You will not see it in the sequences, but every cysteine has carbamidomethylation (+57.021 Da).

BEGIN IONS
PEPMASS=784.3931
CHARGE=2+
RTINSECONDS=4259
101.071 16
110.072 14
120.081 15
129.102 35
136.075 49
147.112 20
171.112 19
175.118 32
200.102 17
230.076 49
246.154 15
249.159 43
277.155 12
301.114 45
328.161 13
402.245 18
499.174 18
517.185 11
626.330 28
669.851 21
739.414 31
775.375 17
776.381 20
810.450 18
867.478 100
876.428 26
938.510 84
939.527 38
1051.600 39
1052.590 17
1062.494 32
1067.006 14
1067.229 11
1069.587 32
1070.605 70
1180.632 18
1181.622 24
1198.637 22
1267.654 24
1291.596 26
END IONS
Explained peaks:
| m/z | ion |
|---|---|
| 110.072 | imm(H) |
| 171.112 | int. VA |
| 175.118 | y1 |
| 200.102 | int. AGA |
| 230.076 | b2 |
| 246.154 | y2 |
| 301.114 | b3 |
| 402.245 | y4 |
| 499.174 | b5-H2O |
| 517.185 | b5 |
| 626.330 | y6 |
| 669.851 | y14²⁺ |
| 739.414 | y7 |
| 775.375 | parent-H2O²⁺ |
| 810.450 | y8 |
| 867.478 | y9 |
| 938.510 | y10 |
| 1051.600 | y11 |
| 1180.632 | y12 |
| 1267.654 | y13 |
Likeliest peptide: NDASELAGALSHGVAR
Match probability: 0.99
Other candidates: none in contention
Precursor error: -2.2 ppm
Explained intensity: 54%
Backbone bonds with an ion: 12 of 15
Protein match: RNA helicase (AXG93_2121s1020, A0A176WBH0)
Neutral mass: 1566.772 Da
Order not shown by the fragments: N1-D2, S11-H12, G13-V14

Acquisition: The biological material was derived from Marchantia polymorpha. Digestion enzyme: trypsin. MS instrument: Q Exactive Plus | fragmentation: HCD.